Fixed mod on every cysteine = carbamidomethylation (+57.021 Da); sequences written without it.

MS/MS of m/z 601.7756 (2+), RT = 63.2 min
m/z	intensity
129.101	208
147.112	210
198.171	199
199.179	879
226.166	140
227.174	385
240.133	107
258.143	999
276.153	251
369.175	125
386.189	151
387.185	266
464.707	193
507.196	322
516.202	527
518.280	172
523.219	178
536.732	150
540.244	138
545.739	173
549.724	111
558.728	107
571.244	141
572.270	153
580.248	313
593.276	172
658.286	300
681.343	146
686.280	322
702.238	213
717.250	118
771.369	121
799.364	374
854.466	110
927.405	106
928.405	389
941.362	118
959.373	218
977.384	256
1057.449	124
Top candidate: LLLEYLEEK and an iron(III) ion in place of three protons (+52.911 Da), position not fixed by the fragments
Assignment confidence: high
Organism: Schistosoma japonicum
Precursor neutral mass: 1201.537 Da
Peaks accounted for: y2-H2O 258.143, a2 199.179, b2 227.174, y3-H2O 387.185, y2 276.153, y1 147.112, y1-H2O 129.101, y4 518.280, y5 681.343, b7 927.405

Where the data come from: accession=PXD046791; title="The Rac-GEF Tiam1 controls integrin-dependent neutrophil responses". Sample species: Mus musculus. Conditions of this sample: material: neutrophils; treatment: fMLP; bait GST-Rac1-G15A; extract: GST-Rac1-G15A pull-down, high-pH reversed-phase fractions. For digestion, trypsin was used. For these measurements the instrument was Orbitrap Fusion Lumos and fragmentation was done by HCD.